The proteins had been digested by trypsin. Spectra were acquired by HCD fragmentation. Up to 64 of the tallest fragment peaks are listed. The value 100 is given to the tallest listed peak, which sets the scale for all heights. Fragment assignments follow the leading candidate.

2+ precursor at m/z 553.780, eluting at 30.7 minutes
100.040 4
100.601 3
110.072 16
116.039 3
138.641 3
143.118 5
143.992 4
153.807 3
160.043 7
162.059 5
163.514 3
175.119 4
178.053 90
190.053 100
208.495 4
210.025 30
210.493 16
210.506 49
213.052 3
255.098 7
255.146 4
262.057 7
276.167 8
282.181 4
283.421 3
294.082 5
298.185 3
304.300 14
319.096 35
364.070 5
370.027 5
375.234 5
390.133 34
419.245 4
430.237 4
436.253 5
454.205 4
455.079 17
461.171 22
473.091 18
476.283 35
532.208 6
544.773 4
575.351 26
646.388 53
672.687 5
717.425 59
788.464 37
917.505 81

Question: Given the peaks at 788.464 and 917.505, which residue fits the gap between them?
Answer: Difference 129.041, in line with glutamate (E) (residue mass 129.043).

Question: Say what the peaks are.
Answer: y1 (175.119) | y2 (276.167) | y3 (375.234) | y4 (476.283) | y5 (575.351) | y6 (646.388) | y7 (717.425) | y8 (788.464) | y9 (917.505) | b1 (190.053) | b2 (319.096) | b3 (390.133) | b4 (461.171) | b5 (532.208) | b2-CH4SO (255.098) | a1 (162.059) | parent-H2O(2+) (544.773)

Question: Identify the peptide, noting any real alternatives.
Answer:
1. [Acetyl]-M[Oxidation]EAAAVTVTR, 99%

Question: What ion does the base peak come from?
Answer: The signal at m/z 190.053 corresponds to b1, namely the first residue (M), charge 1+.

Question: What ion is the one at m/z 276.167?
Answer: The ion at m/z 276.167 is y2, corresponding to the last 2 residues (TR), charge 1+.

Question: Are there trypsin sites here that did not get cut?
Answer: None were missed.